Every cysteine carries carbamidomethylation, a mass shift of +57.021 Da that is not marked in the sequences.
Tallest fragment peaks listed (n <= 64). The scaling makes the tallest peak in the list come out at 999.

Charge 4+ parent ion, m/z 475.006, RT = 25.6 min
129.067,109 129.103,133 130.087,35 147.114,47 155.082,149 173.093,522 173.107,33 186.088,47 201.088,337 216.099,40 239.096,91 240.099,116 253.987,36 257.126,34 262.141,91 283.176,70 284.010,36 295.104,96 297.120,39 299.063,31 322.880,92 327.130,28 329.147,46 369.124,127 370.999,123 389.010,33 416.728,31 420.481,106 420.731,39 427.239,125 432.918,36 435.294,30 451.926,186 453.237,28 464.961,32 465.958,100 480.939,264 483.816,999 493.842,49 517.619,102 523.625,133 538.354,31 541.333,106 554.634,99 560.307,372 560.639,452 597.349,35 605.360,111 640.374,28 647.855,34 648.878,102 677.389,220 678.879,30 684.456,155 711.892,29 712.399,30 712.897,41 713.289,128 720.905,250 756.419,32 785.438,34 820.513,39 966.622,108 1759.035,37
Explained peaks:
* 147.114 = y1 +K
* 684.456 = y6
* 435.294 = y8++ +GK
* 966.622 = y9 +P
* 483.816 = y9++
* 322.880 = y9+++
* 541.333 = y10++ +D
* 605.360 = y11++ +Q
* 648.878 = y12++ +S
* 432.918 = y12+++
* 677.389 = y13++ +G
* 451.926 = y13+++
* 720.905 = y14++ +S
* 480.939 = y14+++
* 756.419 = y15++ +A
* 523.625 = y16+++ +G
* 201.088 = b2 +AE
* 329.147 = b3 +Q
* 129.103 = y1-H2O
* 130.087 = y1-NH3
* 711.892 = y14-H2O++
* 712.399 = y14-NH3++
* 173.093 = a2
* 129.067 = int(GA)
* 155.082 = int(PG)
* 186.088 = int(QG)
* 216.099 = int(SQ)
* 257.126 = int(QGA)
* 283.176 = int(PGK)
* 712.897 = y14-NH3++ isotope
Top hit: AEQGASGSQDPGKPRVGKK
Conf.: 99%
Calculated monoisotopic mass: 1895.9813 Da; Explained intensity: 62%; Protein: Myosin light chain kinase 2, skeletal/cardiac muscle (MYLK2, Q9H1R3); Protein positions: 113-131; Order not shown by the fragments: A1-E2, G12-K13, P14-K18

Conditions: Species: Homo sapiens. Digested with trypsin. Precursors were fragmented using HCD.